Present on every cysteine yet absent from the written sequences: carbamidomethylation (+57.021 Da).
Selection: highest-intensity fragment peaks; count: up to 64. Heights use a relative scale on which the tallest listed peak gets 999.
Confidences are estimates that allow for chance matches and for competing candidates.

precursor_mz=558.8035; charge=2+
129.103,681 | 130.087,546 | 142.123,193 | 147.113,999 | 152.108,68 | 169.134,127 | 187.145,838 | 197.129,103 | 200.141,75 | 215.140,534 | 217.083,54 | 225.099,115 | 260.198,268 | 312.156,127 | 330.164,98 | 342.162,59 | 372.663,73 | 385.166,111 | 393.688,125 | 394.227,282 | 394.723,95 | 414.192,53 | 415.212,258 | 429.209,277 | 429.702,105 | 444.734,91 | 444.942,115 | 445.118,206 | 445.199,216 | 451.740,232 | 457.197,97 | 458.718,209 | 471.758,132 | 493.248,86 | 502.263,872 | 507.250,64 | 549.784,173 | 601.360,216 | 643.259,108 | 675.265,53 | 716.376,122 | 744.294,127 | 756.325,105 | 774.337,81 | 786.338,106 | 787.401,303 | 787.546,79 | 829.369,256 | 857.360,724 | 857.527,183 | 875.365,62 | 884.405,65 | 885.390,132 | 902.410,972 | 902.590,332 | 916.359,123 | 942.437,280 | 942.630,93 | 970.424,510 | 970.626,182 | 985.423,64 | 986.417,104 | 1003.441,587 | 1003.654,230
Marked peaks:
m/z 147.11: y1
m/z 260.20: y2
m/z 394.23: y7 2+
m/z 451.74: y8 2+
m/z 502.26: y9 2+
m/z 215.14: b2
m/z 330.16: b3
m/z 393.69: b7 2+
m/z 429.21: b8 2+
m/z 129.10: y1-H2O
m/z 130.09: y1-NH3
m/z 197.13: b2-H2O
m/z 312.16: b3-H2O
m/z 187.15: a2
m/z 394.72: y7 2+ isotope
ID: LTDADRNALK - 99%
Modifications: none
Precursor error: -0.9 ppm
Intensity explained: 41%
Bond coverage: 6 of 9
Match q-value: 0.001
From protein: Iron uptake system component EfeO (efeO, Q8XAS6)
Location: 346-355
Observed mass: 1115.592 Da

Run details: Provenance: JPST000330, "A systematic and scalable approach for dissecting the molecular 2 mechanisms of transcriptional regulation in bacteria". The sample was obtained from Escherichia coli. Digestion protease: trypsin. Measured on LTQ Orbitrap Elite (HCD).